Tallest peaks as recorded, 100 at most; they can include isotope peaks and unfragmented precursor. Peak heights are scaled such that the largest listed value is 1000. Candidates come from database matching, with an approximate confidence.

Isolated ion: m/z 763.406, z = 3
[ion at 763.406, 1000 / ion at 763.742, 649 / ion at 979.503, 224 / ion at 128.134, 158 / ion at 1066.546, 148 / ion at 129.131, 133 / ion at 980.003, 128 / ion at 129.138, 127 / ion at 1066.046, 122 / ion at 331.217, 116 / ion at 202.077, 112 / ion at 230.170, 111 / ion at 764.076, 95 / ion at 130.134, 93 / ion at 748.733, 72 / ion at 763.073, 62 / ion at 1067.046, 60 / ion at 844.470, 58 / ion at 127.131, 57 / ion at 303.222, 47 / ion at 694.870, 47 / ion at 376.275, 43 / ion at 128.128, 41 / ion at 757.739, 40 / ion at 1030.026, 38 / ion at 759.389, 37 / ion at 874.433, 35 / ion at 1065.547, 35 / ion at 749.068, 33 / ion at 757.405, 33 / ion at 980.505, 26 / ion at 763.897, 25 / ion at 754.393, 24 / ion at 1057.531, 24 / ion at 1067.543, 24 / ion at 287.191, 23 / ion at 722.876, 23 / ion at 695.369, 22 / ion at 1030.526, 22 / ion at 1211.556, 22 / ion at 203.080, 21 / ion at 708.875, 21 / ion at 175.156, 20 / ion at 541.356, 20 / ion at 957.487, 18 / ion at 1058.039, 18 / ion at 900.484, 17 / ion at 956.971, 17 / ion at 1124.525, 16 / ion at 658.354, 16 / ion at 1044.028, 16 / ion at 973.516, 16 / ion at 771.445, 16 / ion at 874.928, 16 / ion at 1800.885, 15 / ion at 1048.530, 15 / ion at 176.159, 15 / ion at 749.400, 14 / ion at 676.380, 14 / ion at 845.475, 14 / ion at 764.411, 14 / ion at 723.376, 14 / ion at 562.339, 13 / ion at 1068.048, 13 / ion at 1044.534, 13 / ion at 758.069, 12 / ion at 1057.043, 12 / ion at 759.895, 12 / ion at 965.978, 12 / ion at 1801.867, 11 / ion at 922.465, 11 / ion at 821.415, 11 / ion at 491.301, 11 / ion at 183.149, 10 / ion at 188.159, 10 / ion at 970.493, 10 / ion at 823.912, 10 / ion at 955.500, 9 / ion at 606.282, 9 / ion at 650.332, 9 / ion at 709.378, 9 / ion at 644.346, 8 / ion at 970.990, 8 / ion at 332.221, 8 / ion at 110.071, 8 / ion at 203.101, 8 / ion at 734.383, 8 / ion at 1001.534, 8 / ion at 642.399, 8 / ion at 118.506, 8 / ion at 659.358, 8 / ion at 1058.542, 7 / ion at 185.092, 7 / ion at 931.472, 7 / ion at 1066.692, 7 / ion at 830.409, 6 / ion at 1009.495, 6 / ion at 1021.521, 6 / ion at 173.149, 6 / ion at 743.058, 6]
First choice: (tmt)-TPITEETGTREPANGEK(tmt) (0.99)
Modifications: a TMT 6/10/11-plex tag on the N-terminus and a TMT 6/10/11-plex tag on K17
Formula: C91[13C]8H164N24[15N]2O35
Calculated mass: 2287.2061 Da
Protein: 3-methyl-2-oxobutanoate dehydrogenase (2-methylpropanoyl-transferring) (EU348_08400, A0A411DLE1)
Precursor neutral mass: 2287.196 Da
Order not shown by the fragments: P2-I3, G8-R10, P12-A13, G15-E16
Fragment ions: 763.406 [precursor 3+], 763.742 [precursor 3+ isotope], 979.503 [y16 2+], 128.134 [reporter], 129.131 [reporter], 980.003 [y16 2+ isotope], 129.138 [reporter], 331.217 [b1], 230.170 [intact tag], 764.076 [precursor 3+ 2nd isotope], 130.134 [reporter], 844.470 [y6], 127.131 [reporter], 303.222 [a1], 694.870 [y11 2+], 376.275 [y1], 128.128 [reporter], 757.739 [precursor-H2O 3+ isotope], 759.389 [y12 2+], 874.433 [y14 2+], 757.405 [precursor-H2O 3+], 980.505 [y16 2+ 2nd isotope], 722.876 [b11 2+], 695.369 [y11 2+ isotope], 541.356 [b3], 900.484 [b6], 956.971 [b16 2+], 658.354 [b10 2+], 973.516 [y7], 771.445 [b5], 874.928 [y14 2+ isotope], 676.380 [y4], 845.475 [y6 isotope], 764.411 [precursor 3+ 3rd isotope], 723.376 [b11 2+ isotope], 562.339 [y3], 758.069 [precursor-H2O 3+ 2nd isotope], 759.895 [y12 2+ isotope], 922.465 [y15-NH3 2+], 970.493 [y16-H2O 2+], 823.912 [y13 2+], 955.500 [y7-H2O], 644.346 [y10 2+], 970.990 [y16-H2O 2+ isotope], 332.221 [b1 isotope], 1001.534 [b7], 642.399 [b4]

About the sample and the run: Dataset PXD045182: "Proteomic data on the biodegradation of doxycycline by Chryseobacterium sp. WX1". Source organism: Chryseobacterium sp. P567. Digestion of the proteins employed trypsin. The measurements used Orbitrap Exploris 480 as the mass spectrometer and HCD for fragmentation.